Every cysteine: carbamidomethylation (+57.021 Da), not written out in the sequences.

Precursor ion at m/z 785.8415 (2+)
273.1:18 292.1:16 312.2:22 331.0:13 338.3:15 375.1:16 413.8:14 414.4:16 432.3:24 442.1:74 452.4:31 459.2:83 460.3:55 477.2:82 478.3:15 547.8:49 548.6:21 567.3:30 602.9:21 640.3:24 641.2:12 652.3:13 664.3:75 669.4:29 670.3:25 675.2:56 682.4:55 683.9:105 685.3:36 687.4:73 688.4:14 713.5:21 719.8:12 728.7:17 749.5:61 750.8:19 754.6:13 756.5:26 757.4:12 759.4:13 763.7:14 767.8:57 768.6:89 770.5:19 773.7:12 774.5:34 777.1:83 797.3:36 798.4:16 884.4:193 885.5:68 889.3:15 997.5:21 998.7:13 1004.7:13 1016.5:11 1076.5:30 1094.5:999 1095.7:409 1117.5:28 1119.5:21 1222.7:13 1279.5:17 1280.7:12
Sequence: GFSGQPLSDDDNYR (prob. 0.99)
Monoisotopic mass: 1569.6696 Da
Error: -0.7 ppm
Matched intensity: 74%
Backbone bonds with an ion: 9 of 13
Source protein: Uncharacterized protein YOR385W (YOR385W, Q08909)
Order not fixed by the main ion series: G1-F2, G4-Q5, N12-R14
Ions assigned:
- 452.4: y(3)
- 459.2: b(5)-18
- 477.2: b(5)
- 478.3: b(5) M+1
- 547.8: y(9)^2+
- 567.3: y(4)
- 602.9: y(10)-18^2+
- 640.3: y(11)^2+
- 664.3: y(5)-18
- 669.4: b(7)-18
- 682.4: y(5)
- 683.9: y(12)^2+
- 687.4: b(7)
- 688.4: b(7) M+1
- 756.5: b(8)-18
- 774.5: b(8)
- 777.1: precursor-18^2+
- 797.3: y(6)
- 798.4: y(6) M+1
- 884.4: y(7)
- 885.5: y(7) M+1
- 997.5: y(8)
- 1076.5: y(9)-18
- 1094.5: y(9)
- 1095.7: y(9) M+1
- 1119.5: b(11)

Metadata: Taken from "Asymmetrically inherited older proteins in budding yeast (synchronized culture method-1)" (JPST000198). The biological source of the sample is Saccharomyces cerevisiae. Conditions of this sample: material: mother cells; treatment: alpha-factor synchronization; time: one cell cycle after G1 release; fraction: fraction 2. Peptides were generated by digestion with trypsin. Instrument of acquisition: LTQ Orbitrap. Fragment tolerance: 0.5 m/z.